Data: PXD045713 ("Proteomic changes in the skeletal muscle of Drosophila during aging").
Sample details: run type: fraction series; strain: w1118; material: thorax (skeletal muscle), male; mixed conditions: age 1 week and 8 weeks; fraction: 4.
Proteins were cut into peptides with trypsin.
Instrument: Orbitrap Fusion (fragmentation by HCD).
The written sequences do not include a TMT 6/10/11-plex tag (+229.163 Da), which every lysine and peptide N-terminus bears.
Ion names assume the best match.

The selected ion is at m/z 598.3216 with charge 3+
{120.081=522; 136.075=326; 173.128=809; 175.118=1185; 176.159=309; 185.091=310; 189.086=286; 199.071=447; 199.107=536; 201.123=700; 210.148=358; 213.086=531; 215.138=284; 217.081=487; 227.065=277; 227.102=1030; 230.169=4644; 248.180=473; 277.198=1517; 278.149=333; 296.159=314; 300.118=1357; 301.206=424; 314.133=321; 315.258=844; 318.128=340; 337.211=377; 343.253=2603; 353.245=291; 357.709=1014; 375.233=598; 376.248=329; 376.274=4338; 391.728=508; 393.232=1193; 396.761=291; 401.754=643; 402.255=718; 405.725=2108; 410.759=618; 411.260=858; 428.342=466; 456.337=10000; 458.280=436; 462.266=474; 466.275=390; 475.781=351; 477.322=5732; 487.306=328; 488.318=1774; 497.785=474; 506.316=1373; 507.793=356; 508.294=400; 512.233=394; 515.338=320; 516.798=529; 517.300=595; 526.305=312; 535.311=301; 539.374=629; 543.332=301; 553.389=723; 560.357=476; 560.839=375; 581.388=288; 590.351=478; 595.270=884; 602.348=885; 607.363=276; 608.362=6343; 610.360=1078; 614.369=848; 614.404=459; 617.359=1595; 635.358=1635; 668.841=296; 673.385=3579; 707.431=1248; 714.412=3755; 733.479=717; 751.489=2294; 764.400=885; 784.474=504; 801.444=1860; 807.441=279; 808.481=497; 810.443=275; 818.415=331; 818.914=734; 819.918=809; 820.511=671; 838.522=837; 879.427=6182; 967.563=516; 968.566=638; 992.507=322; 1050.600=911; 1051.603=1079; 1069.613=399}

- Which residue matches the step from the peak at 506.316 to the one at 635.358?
  The gap is 129.042, which matches glutamate (E), residue mass 129.043.

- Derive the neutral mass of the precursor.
  Multiplying (m/z − 1.00728) by 3 gives a neutral mass of 1791.943 Da.

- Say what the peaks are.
  y1 +R (175.12), y3 +SI (375.23), y4 +I (488.32), y5 +E (617.36), y6 +P (714.41), y6 2+ (357.71), y7 +S (801.44), b1 +Y (393.23), b2 +L (506.32), b3 +E (635.36), b4 +E (764.40), b5 +D (879.43), b6 +I (992.51), a3 (607.36), SPE internal (314.13), Y immonium (136.08), cleaved tag (230.17)

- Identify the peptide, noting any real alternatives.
  YLEEDISPEISIR, 99%